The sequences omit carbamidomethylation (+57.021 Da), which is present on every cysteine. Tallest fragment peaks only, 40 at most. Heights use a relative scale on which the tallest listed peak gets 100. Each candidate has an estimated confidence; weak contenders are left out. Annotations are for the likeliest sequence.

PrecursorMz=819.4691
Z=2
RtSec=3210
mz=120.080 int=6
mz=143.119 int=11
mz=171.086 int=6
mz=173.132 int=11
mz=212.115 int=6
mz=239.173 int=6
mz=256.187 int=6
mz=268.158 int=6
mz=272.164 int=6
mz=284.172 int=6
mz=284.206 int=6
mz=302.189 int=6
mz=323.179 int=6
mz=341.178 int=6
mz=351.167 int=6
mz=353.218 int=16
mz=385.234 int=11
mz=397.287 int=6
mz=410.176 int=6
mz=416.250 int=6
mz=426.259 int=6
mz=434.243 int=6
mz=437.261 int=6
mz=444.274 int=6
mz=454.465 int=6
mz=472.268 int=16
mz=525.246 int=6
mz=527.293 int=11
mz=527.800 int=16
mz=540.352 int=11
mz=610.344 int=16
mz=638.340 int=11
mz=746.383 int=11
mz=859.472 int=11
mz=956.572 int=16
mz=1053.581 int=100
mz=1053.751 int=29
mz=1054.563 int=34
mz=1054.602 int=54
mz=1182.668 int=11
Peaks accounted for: 143.119 -> a2 | 272.164 -> int. GLT | 284.206 -> b3 | 385.234 -> b4 | 416.250 -> y4 | 472.268 -> b5 | 525.246 -> int. PPLGC | 527.293 -> y10 2+ | 638.340 -> int. PPLGCL | 746.383 -> y7 | 859.472 -> y8 | 1053.581 -> y10 | 1054.602 -> y10 M+1
Top candidate: IGLTSLPPLGCLPATK (probable)
Modifications: only the fixed ones
Chemical formula: C74H128N18O21S
Calculated monoisotopic mass: 1636.9222 Da
Matched intensity: 49%
Cleavages seen: 7 of 15
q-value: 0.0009
Observed mass: 1636.924 Da

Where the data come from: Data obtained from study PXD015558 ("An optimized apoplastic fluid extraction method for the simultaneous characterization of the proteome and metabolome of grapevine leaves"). The specimen is from Vitis vinifera. Apoplastic fluid from vacuum-infiltrated leaves; proteins precipitated with ammonium acetate in methanol, separated by 1D gel into two fractions, in-gel trypsin digestion; nanoLC425 Eksigent coupled to a TripleTOF 6600, search against NCBI Vitis vinifera. Conditions of this sample: material: leaf apoplastic fluid; extract: apoplastic proteins, methanol/ammonium acetate precipitated, in-gel trypsin digest. Digestion of the proteins employed trypsin. MS used: TripleTOF 6600.